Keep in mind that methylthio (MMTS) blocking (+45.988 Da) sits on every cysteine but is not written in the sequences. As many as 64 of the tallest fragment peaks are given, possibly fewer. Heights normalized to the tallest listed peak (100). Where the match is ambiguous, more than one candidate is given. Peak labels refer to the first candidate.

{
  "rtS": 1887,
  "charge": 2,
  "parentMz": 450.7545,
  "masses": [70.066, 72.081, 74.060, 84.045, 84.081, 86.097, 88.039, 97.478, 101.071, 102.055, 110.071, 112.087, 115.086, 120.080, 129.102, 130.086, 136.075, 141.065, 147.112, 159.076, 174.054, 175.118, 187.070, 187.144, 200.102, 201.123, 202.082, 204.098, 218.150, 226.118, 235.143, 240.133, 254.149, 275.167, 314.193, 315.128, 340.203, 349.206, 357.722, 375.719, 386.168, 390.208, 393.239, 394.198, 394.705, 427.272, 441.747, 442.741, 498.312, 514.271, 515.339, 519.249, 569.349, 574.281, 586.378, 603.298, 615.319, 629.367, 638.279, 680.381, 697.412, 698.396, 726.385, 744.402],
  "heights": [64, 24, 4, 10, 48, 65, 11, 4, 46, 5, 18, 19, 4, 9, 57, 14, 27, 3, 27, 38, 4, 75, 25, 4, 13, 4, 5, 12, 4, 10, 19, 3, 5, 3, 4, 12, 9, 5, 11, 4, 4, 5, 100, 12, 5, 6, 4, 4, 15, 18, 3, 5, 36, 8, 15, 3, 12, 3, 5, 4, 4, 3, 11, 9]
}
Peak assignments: {"imm(Q-NH3)": 84.045, "imm(L/I)": 86.097, "a1": 88.039, "imm(Q)": 101.071, "imm(R-NH3)": 112.087, "a2": 159.076, "y1": 175.118, "b2": 187.070, "AQ internal": 200.102, "y2-NH3": 314.193, "b3": 315.128, "y6-NH3²⁺": 349.206, "y6²⁺": 357.722, "b4": 386.168, "y7²⁺": 393.239, "y3-NH3": 427.272, "parent-H2O²⁺": 441.747, "y4-NH3": 498.312, "y4": 515.339, "y5-NH3": 569.349, "y5": 586.378, "y6-NH3": 697.412, "a7": 698.396, "b7": 726.385}
Ranking:
#1 DAQAALRR, probability 98%
Mods: none
Calculated mass: 899.4937 Da
Matched intensity: 53%
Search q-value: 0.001
Residues the ladder does not order: A5-R7

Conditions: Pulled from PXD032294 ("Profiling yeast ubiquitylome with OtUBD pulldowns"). The sample under study is from Saccharomyces cerevisiae. Sample conditions: material: whole cell lysate, affinity pulldown eluate; medium: YPD; time: mid-exponential phase. The proteins were cleaved with trypsin. The instrument was Q Exactive.